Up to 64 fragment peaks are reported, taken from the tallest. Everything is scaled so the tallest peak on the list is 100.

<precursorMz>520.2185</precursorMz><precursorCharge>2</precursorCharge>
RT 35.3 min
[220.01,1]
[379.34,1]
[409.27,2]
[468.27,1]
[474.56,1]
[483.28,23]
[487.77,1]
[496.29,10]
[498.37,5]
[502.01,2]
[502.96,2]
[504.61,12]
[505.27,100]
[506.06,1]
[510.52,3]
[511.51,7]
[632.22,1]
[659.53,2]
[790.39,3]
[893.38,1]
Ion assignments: no ion series assigned
Hits: no confident match
Precursor neutral mass: 1038.422 Da

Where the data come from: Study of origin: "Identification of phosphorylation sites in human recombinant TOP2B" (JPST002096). The specimen is from Homo sapiens. Conditions of this sample: strain: HEK293 (protein source); material: recombinant deubiquitinated TOP2B protein, gel band; treatment: ERK2 kinase; method: nano C18 LC-MS/MS, LTQ-Orbitrap Velos Pro, CID top-10. The digestion used trypsin. The technique used to fragment the peptides was CID. Fragment masses are of low resolution, good to about 0.5 m/z.